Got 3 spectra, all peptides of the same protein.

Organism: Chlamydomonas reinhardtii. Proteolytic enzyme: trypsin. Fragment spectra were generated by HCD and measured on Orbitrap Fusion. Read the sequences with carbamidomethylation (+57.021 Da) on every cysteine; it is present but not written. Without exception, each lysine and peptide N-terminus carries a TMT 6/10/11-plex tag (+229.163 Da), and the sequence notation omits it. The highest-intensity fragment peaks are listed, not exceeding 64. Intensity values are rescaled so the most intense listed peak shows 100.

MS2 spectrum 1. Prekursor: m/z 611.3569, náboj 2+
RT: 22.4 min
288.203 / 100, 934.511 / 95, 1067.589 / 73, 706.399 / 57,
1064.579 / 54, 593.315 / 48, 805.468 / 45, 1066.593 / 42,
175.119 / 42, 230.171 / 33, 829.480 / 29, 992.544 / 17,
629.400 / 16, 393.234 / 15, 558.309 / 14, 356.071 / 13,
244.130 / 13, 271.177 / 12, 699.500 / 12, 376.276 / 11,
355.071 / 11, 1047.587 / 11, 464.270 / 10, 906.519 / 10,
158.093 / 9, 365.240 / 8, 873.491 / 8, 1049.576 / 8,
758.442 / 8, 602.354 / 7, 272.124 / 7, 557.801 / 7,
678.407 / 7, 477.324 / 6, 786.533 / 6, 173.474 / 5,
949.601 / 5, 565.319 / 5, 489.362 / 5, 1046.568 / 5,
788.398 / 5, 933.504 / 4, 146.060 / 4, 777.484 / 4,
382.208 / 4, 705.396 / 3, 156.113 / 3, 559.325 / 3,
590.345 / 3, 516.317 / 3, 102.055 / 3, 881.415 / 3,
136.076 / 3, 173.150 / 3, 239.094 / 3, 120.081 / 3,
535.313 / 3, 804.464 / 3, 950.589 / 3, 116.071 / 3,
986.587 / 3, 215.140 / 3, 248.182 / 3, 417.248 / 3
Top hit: YAEIVEIR 0.99
Fragment ions:
288.203 / 100 <y2>, 934.511 / 95 <b6>, 1067.589 / 73 <n/a>, 706.399 / 57 <b4>,
1064.579 / 54 <n/a>, 593.315 / 48 <b3>, 805.468 / 45 <b5>, 1066.593 / 42 <n/a>,
175.119 / 42 <y1>, 230.171 / 33 <tag ion>, 829.480 / 29 <y7>, 992.544 / 17 <n/a>,
629.400 / 16 <y5>, 393.234 / 15 <b1>, 558.309 / 14 <n/a>, 356.071 / 13 <n/a>,
244.130 / 13 <n/a>, 271.177 / 12 <y2-17>, 699.500 / 12 <n/a>, 376.276 / 11 <n/a>,
355.071 / 11 <n/a>, 1047.587 / 11 <b7>, 464.270 / 10 <b2>, 906.519 / 10 <a6>,
158.093 / 9 <y1-17>, 365.240 / 8 <a1>, 873.491 / 8 <n/a>, 1049.576 / 8 <n/a>,
758.442 / 8 <y6>, 602.354 / 7 <precursor-18^2+>, 272.124 / 7 <n/a>, 557.801 / 7 <n/a>,
678.407 / 7 <a4>, 477.324 / 6 <n/a>, 786.533 / 6 <n/a>, 173.474 / 5 <n/a>,
949.601 / 5 <n/a>, 565.319 / 5 <a3>, 489.362 / 5 <n/a>, 1046.568 / 5 <n/a>,
788.398 / 5 <n/a>, 933.504 / 4 <n/a>, 146.060 / 4 <n/a>, 777.484 / 4 <n/a>,
382.208 / 4 <n/a>, 705.396 / 3 <n/a>, 156.113 / 3 <n/a>, 559.325 / 3 <n/a>,
590.345 / 3 <n/a>, 516.317 / 3 <y4>, 102.055 / 3 <E immonium>, 881.415 / 3 <n/a>,
136.076 / 3 <Y immonium>, 173.150 / 3 <n/a>, 239.094 / 3 <n/a>, 120.081 / 3 <n/a>,
535.313 / 3 <n/a>, 804.464 / 3 <n/a>, 950.589 / 3 <n/a>, 116.071 / 3 <n/a>,
986.587 / 3 <n/a>, 215.140 / 3 <n/a>, 248.182 / 3 <n/a>, 417.248 / 3 <y3>

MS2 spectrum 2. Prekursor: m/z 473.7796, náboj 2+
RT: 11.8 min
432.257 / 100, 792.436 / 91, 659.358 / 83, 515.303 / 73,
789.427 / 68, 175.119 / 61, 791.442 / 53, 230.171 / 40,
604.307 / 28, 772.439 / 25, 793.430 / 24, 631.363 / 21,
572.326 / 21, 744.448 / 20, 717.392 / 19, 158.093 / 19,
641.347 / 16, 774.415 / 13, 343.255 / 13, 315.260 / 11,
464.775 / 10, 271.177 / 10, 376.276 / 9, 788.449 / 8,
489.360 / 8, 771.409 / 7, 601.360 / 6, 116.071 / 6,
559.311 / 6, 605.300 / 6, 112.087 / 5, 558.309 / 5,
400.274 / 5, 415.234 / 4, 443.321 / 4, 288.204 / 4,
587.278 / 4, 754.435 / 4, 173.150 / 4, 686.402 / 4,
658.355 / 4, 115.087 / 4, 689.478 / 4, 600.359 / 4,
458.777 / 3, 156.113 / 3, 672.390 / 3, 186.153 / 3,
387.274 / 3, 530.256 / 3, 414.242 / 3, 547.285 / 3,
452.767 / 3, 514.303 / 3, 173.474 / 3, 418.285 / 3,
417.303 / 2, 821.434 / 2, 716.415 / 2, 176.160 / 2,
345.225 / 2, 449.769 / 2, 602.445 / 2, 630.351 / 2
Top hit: LGDGSLR 0.99
Fragment ions:
432.257 / 100 <y4>, 792.436 / 91 <n/a>, 659.358 / 83 <b5>, 515.303 / 73 <b3>,
789.427 / 68 <n/a>, 175.119 / 61 <y1>, 791.442 / 53 <n/a>, 230.171 / 40 <tag ion>,
604.307 / 28 <y6>, 772.439 / 25 <b6>, 793.430 / 24 <n/a>, 631.363 / 21 <a5>,
572.326 / 21 <b4>, 744.448 / 20 <a6>, 717.392 / 19 <n/a>, 158.093 / 19 <y1-17>,
641.347 / 16 <b5-18>, 774.415 / 13 <n/a>, 343.255 / 13 <b1>, 315.260 / 11 <a1>,
464.775 / 10 <precursor-18^2+>, 271.177 / 10 <y2-17>, 376.276 / 9 <n/a>, 788.449 / 8 <n/a>,
489.360 / 8 <n/a>, 771.409 / 7 <n/a>, 601.360 / 6 <n/a>, 116.071 / 6 <n/a>,
559.311 / 6 <n/a>, 605.300 / 6 <n/a>, 112.087 / 5 <R-17 immonium>, 558.309 / 5 <n/a>,
400.274 / 5 <b2>, 415.234 / 4 <y4-17>, 443.321 / 4 <n/a>, 288.204 / 4 <y2>,
587.278 / 4 <y6-17>, 754.435 / 4 <b6-18>, 173.150 / 4 <n/a>, 686.402 / 4 <n/a>,
658.355 / 4 <n/a>, 115.087 / 4 <n/a>, 689.478 / 4 <n/a>, 600.359 / 4 <n/a>,
458.777 / 3 <n/a>, 156.113 / 3 <n/a>, 672.390 / 3 <n/a>, 186.153 / 3 <n/a>,
387.274 / 3 <n/a>, 530.256 / 3 <y5-17>, 414.242 / 3 <n/a>, 547.285 / 3 <y5>,
452.767 / 3 <n/a>, 514.303 / 3 <n/a>, 173.474 / 3 <n/a>, 418.285 / 3 <n/a>,
417.303 / 2 <n/a>, 821.434 / 2 <n/a>, 716.415 / 2 <n/a>, 176.160 / 2 <n/a>,
345.225 / 2 <n/a>, 449.769 / 2 <n/a>, 602.445 / 2 <n/a>, 630.351 / 2 <n/a>

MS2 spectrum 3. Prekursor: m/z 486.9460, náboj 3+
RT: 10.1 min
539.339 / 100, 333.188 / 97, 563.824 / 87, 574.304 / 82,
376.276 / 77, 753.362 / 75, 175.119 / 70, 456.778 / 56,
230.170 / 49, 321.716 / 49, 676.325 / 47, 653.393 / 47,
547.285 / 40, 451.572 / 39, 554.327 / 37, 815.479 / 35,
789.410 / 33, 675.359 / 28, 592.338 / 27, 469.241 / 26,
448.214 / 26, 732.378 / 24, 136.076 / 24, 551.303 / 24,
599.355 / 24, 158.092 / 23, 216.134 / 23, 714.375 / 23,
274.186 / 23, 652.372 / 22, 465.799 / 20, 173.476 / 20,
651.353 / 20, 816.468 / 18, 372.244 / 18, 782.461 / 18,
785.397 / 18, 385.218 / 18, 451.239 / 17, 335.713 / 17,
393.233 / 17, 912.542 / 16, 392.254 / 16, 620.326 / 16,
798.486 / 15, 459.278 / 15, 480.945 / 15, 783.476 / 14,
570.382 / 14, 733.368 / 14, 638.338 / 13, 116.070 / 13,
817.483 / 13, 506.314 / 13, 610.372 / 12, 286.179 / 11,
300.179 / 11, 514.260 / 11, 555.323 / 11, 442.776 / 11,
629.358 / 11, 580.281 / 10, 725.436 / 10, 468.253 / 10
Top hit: RGQVLEVDGTR 0.99
Fragment ions:
539.339 / 100 <n/a>, 333.188 / 97 <y3>, 563.824 / 87 <b8^2+>, 574.304 / 82 <n/a>,
376.276 / 77 <n/a>, 753.362 / 75 <n/a>, 175.119 / 70 <y1>, 456.778 / 56 <b6^2+>,
230.170 / 49 <tag ion>, 321.716 / 49 <n/a>, 676.325 / 47 <y6>, 653.393 / 47 <b4-17>,
547.285 / 40 <y5>, 451.572 / 39 <n/a>, 554.327 / 37 <b3-17>, 815.479 / 35 <n/a>,
789.410 / 33 <y7>, 675.359 / 28 <n/a>, 592.338 / 27 <b9^2+>, 469.241 / 26 <n/a>,
448.214 / 26 <y4>, 732.378 / 24 <n/a>, 136.076 / 24 <n/a>, 551.303 / 24 <n/a>,
599.355 / 24 <n/a>, 158.092 / 23 <y1-17>, 216.134 / 23 <n/a>, 714.375 / 23 <n/a>,
274.186 / 23 <n/a>, 652.372 / 22 <n/a>, 465.799 / 20 <n/a>, 173.476 / 20 <n/a>,
651.353 / 20 <n/a>, 816.468 / 18 <n/a>, 372.244 / 18 <n/a>, 782.461 / 18 <n/a>,
785.397 / 18 <n/a>, 385.218 / 18 <n/a>, 451.239 / 17 <n/a>, 335.713 / 17 <b4^2+>,
393.233 / 17 <n/a>, 912.542 / 16 <b6>, 392.254 / 16 <b5^2+>, 620.326 / 16 <n/a>,
798.486 / 15 <n/a>, 459.278 / 15 <n/a>, 480.945 / 15 <precursor-18^3+>, 783.476 / 14 <n/a>,
570.382 / 14 <n/a>, 733.368 / 14 <n/a>, 638.338 / 13 <n/a>, 116.070 / 13 <n/a>,
817.483 / 13 <n/a>, 506.314 / 13 <b7^2+>, 610.372 / 12 <n/a>, 286.179 / 11 <b3^2+>,
300.179 / 11 <n/a>, 514.260 / 11 <n/a>, 555.323 / 11 <n/a>, 442.776 / 11 <n/a>,
629.358 / 11 <n/a>, 580.281 / 10 <n/a>, 725.436 / 10 <n/a>, 468.253 / 10 <n/a>

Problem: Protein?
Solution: Vacuolar proton pump subunit B (CHLRE_02g076350v5, A8IA45).

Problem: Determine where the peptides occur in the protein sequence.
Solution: YAEIVEIR (52-59), LGDGSLR (60-66), RGQVLEVDGTR (67-77).

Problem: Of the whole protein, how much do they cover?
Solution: Coverage by residue: 26 of 504 (5%).